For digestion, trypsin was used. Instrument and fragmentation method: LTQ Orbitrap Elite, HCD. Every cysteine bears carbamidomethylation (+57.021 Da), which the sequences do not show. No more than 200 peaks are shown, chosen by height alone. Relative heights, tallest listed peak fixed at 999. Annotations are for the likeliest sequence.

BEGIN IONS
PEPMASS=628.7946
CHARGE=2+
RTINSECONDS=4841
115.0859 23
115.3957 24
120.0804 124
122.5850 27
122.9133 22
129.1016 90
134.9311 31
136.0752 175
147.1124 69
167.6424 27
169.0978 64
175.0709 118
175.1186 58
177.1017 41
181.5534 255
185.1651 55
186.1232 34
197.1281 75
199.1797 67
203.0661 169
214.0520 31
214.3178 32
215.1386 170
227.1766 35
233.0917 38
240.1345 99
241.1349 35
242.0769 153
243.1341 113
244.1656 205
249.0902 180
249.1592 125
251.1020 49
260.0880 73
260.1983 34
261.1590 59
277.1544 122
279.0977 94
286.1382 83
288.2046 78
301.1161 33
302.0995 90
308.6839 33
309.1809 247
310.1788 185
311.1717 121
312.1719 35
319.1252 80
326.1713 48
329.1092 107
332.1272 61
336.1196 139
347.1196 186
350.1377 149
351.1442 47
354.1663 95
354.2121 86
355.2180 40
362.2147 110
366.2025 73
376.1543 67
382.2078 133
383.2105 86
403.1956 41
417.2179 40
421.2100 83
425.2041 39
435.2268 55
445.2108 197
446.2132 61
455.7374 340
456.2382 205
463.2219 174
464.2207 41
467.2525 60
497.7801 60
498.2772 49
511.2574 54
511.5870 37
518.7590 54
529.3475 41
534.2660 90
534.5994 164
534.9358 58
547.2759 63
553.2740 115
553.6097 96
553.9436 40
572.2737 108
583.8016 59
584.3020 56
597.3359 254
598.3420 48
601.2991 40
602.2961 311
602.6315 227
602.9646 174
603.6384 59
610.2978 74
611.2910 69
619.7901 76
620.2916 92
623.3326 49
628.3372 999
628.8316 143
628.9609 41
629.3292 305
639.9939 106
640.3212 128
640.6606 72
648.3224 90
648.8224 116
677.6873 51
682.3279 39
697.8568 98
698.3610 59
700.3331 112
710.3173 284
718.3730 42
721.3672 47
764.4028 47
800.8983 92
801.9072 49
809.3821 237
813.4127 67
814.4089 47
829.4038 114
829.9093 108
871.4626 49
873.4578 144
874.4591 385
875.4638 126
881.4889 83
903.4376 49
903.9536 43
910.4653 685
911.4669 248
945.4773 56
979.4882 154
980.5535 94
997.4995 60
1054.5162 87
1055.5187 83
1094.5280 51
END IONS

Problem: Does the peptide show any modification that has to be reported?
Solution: No, none.

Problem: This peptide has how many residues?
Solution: 11 residues.

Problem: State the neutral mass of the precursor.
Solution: By the relation M = (m/z − 1.00728) × 2, M is 1255.575 Da.

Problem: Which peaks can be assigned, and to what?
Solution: 147.11 -> y1 | 310.18 -> y2 | 425.20 -> y3 | 572.27 -> y4 | 700.33 -> y5 | 813.41 -> y6 | 910.47 -> y7 | 455.74 -> y7++ | 997.50 -> y8 | 1054.52 -> y9 | 203.07 -> b2 | 260.09 -> b3 | 347.12 -> b4 | 129.10 -> y1-H2O | 682.33 -> y5-H2O | 979.49 -> y8-H2O | 518.76 -> y9-H2O++ | 242.08 -> b3-H2O | 329.11 -> b4-H2O | 175.07 -> a2 | 319.13 -> a4 | 619.79 -> precursor-H2O++ | 601.30 -> int(PLQFD) | 120.08 -> Imm-F | 136.08 -> Imm-Y | 456.24 -> y7++ iso1 | 620.29 -> precursor-H2O++ iso1 | 814.41 -> y6 iso1 | 911.47 -> y7 iso1 | 1055.52 -> y9 iso1

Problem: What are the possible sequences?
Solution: DSGSPLQFDYK 99%